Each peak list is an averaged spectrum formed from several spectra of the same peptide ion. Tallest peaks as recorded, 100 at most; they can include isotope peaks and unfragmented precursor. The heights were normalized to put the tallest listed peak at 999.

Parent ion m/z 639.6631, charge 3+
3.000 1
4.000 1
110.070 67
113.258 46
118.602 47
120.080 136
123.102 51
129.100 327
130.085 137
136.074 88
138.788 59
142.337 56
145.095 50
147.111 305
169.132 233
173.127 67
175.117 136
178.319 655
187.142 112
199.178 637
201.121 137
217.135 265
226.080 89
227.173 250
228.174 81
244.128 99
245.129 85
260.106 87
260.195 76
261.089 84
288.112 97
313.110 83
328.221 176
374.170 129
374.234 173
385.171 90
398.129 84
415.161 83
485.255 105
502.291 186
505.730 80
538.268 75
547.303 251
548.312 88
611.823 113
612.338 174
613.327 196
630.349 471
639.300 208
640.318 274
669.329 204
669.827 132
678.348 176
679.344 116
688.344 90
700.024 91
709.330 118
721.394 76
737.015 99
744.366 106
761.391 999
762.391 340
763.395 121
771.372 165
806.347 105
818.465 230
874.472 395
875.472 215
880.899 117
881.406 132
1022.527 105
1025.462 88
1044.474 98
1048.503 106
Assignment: LITATEN(deam)GNQLMQQNIK
Assignment confidence: strong, 90%
Next best: LITATENGN(deam)QLMQQNIK [very weak, 10%]
The fragments leave the site open.
Mods: deamidation on N7
Formula: C80H137N23O29S
Matched intensity: 49%
Cleavages seen: 11 of 16
Source protein: Mechanosensitive channel MscK (mscK, P77338)
Protein positions: 301-317
Peak assignments (top candidate): 129.100 y1-H2O, 130.085 y1-NH3, 147.111 y1, 199.178 a2, 217.135 int(LM-CO), 227.173 b2, 228.174 b2 iso1, 245.129 int(LM), 260.106 int(MQ), 260.195 y2, 328.221 b3, 374.234 y3, 502.291 y4, 613.327 y5-NH3, 630.349 y5, 709.330 y12++, 744.366 b7, 761.391 y6, 762.391 y6 iso1, 763.395 y6 iso2, 874.472 y7, 875.472 y7 iso1, 1025.462 b10-H2O

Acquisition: The sample was prepared from Escherichia coli. The method of fragmentation was HCD.